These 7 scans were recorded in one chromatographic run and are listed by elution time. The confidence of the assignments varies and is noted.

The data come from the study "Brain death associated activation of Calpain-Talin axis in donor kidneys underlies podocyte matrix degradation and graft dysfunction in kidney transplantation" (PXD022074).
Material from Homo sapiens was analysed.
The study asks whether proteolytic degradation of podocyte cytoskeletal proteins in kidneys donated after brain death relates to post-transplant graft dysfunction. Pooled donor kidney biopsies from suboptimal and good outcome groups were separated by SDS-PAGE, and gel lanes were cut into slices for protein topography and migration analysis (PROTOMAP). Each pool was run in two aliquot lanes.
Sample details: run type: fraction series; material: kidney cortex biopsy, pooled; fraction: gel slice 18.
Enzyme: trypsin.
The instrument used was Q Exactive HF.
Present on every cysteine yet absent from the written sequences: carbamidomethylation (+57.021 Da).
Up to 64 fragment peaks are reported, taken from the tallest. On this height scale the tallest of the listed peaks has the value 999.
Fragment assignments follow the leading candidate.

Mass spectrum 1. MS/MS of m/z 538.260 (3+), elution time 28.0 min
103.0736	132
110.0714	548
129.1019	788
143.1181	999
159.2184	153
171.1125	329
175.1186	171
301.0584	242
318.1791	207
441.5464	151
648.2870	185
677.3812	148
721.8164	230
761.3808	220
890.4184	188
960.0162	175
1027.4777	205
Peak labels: 175.12: y1 +R, 318.18: y2 +E[+14.0157], 648.29: y5 +SNE, 761.38: y6 +L, 890.42: y7 +E, 1027.48: y8 +H, 721.82: y12^2+, 171.11: b2 +AV, 143.12: a2, 110.07: immonium H
Candidate: AVTEQGHELSNEE[+14.0157]R - favoured / AVTEQGHELSNE[+14.0157]ER - outside chance
These differ only in where the modification sits.
Protein: 14-3-3 protein beta/alpha (YWHAB, P31946); Protein positions: 30-43

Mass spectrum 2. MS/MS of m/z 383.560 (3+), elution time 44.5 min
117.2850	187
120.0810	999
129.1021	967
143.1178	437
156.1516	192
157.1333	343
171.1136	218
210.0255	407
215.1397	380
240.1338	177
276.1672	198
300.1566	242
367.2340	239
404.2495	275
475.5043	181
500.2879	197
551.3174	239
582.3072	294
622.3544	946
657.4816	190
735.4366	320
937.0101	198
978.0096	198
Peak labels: 404.25: y3 +KEK, 551.32: y4 +F, 622.35: y5 +A, 735.44: y6 +L, 300.16: b3 +LEG, 129.10: y1-18, 215.14: a2, 143.12: internal-GL-28, 171.11: internal-GL, 120.08: immonium F
Candidate: LEGLLAFKEK picked at isotope +1 - secure
Mods: none; Elemental formula: C54H90N12O15; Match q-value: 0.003; Protein: Methylglutaconyl-CoA hydratase, mitochondrial (AUH, Q13825); Protein positions: 322-331

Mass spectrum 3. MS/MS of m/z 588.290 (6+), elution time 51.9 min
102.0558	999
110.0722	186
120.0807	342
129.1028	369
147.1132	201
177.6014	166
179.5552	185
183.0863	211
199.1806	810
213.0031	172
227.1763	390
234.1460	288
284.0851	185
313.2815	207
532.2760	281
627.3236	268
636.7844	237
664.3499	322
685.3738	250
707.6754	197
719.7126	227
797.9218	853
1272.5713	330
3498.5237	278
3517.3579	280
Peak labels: 147.11: y1 +K, 234.15: y2 +S, 797.92: y14^2+, 532.28: y14^3+, 627.32: y17^3+ +GDL, 227.18: b2 +LL, 1272.57: b10, 636.78: b10^2+, 129.10: y1-18, 199.18: a2, 102.06: immonium E, 110.07: immonium H, 120.08: immonium F
Candidate: LLEQWEKDDDIEEGDLPEHKRPSAPVDFSK picked at isotope +2 - uncertain

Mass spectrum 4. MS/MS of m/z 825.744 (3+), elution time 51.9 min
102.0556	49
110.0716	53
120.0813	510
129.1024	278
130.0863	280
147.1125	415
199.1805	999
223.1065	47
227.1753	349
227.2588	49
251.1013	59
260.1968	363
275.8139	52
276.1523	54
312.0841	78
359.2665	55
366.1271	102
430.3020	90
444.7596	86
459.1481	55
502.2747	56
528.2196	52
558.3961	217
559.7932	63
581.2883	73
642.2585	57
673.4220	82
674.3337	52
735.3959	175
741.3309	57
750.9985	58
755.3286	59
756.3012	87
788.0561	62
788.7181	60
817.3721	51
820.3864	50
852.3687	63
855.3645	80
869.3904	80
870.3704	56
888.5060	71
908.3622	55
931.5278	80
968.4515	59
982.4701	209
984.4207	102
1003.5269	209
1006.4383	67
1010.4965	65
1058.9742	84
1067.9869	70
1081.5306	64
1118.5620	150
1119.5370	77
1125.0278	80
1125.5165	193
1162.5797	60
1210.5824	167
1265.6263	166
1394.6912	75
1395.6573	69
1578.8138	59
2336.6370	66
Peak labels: 147.11: y1 +K, 260.20: y2 +L, 359.27: y3 +V, 430.30: y4 +A, 558.40: y5 +K, 673.42: y6 +D, 888.51: y8 +SQ, 444.76: y8^2+, 1003.53: y9 +D, 502.27: y9^2+, 1118.56: y10 +D, 559.79: y10^2+, 1265.63: y11 +F, 1394.69: y12 +E, 1010.50: y18^2+, 1067.99: y19^2+ +N[+0.9840], 1125.03: y20^2+ +N, 227.18: b2 +IL, 982.47: b9, 1081.53: b10 +V, 1210.58: b11 +E, 1058.97: b19^2+, 129.10: y1-18, 130.09: y1-17, 199.18: a2, 102.06: immonium E, 110.07: immonium H, 120.08: immonium F
Candidate: ILNN[+0.9840]GHAFNVEFDDSQDKAVLK - probable / ILN[+0.9840]NGHAFNVEFDDSQDKAVLK - outside chance
These differ only in where the modification sits.
Mods: deamidation on N4; Elemental formula: C109H167N29O37; Protein: Carbonic anhydrase 2 (CA2, P00918); Protein positions: 59-80

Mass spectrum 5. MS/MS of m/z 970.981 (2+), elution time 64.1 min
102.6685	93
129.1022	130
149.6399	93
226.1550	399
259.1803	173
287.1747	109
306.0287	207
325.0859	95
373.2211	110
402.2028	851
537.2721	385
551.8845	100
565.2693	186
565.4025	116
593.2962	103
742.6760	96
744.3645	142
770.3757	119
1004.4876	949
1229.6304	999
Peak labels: 744.36: y7, 1004.49: y9 +PY, 1229.63: y11 +PK, 770.38: y13^2+ +YF, 287.17: b2 +[+26.0157]-LF, 402.20: b3 +D, 565.27: b4 +Y, 259.18: a2, 537.27: a4, 226.16: internal-PK, 373.22: internal-FPK
Candidate: [+26.0157]-LFDYFPKPYPNSEAAR - outside chance

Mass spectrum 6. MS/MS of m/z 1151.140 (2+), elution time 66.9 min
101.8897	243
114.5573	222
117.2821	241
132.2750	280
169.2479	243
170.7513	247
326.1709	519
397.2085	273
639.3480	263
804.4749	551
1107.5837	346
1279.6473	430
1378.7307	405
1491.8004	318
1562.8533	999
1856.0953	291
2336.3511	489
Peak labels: 804.47: y8, 1107.58: y11 +STD, 1279.65: y13 +TA, 1378.73: y14 +V, 1491.80: y15 +L, 1562.85: y16 +A, 326.17: b3 +DPL, 397.21: b4 +A, 639.35: b6 +NK
Candidate: DPLANKVALVTASTDGIGFAIAR picked at isotope +1 - probable
Mods: none; Elemental formula: C102H170N28O32; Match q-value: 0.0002; Protein: Dehydrogenase/reductase SDR family member 4 (DHRS4, Q9BTZ2); Protein positions: 28-50

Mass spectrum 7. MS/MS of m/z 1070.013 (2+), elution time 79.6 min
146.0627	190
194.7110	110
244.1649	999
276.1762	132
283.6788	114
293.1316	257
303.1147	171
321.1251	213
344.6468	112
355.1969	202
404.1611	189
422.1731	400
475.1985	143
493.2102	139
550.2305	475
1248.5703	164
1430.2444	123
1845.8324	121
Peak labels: 244.16: y2 +PK, 321.13: b2 +[+42.0106]-MF, 422.17: b3 +T, 493.21: b4 +A, 550.23: b5 +G, 355.20: y3-17, 303.11: b2-18, 404.16: b3-18, 475.20: b4-18, 146.06: a1, 293.13: a2
Candidate: [+42.0106]-MFTAGIDLMDMASDILQPK - uncertain